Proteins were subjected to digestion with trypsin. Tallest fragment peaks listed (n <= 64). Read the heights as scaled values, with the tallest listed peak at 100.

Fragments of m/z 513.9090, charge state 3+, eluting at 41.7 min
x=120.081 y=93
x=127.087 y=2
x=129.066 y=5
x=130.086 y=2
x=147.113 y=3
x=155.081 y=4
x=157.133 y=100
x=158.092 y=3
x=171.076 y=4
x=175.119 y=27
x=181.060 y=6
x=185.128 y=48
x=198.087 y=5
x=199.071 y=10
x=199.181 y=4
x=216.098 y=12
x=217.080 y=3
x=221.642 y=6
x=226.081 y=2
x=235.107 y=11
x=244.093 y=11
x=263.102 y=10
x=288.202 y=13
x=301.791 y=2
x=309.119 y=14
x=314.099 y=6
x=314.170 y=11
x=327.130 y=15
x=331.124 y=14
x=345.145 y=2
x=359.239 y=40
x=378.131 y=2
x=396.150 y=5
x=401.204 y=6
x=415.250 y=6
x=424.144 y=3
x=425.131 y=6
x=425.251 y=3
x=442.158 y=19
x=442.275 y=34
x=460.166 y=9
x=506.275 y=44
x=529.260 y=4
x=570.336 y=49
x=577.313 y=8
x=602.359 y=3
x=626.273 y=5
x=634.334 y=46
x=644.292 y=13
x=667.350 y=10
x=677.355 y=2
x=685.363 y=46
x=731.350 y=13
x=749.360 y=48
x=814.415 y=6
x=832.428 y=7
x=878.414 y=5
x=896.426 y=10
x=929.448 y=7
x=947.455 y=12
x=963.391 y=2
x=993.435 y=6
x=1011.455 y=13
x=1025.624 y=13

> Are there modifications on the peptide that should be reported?
Yes. The peptide carries the following: oxidation on M11.

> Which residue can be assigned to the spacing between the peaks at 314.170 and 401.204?
Gap: 87.034 | Match: serine (S) | Residue mass: 87.032

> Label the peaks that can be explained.
175.12 is y(1) +R, 288.20 is y(2) +L, 359.24 is y(3) +A, 506.28 is y(4) +M(+15.99), 577.31 is y(5) +A, 634.33 is y(6) +G, 749.36 is y(7) +D, 896.43 is y(8) +F, 1011.46 is y(9) +D, 185.13 is b(2) +AI, 314.17 is b(3) +E, 401.20 is b(4) +S, 529.26 is b(5) +Q, 644.29 is b(6) +D, 158.09 is y(1)-NH3, 442.28 is y(4)-CH4SO, 570.34 is y(6)-CH4SO, 685.36 is y(7)-CH4SO, 731.35 is y(7)-H2O, 832.43 is y(8)-CH4SO, 878.41 is y(8)-H2O, 947.46 is y(9)-CH4SO, 993.44 is y(9)-H2O, 626.27 is b(6)-H2O, 157.13 is a(2), 129.07 is int. GA, 198.09 is int. SQ-H2O, 199.07 is int. ES-H2O, 216.10 is int. SQ, 217.08 is int. ES, 235.11 is int. DF-CO, 244.09 is int. QD, 263.10 is int. DF, 331.12 is int. SQD, 378.13 is int. DFD, 460.17 is int. ESQD, 120.08 is imm(F)

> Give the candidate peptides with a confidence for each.
AIESQDFDGAM(+15.99)ALR
P(correct): 99%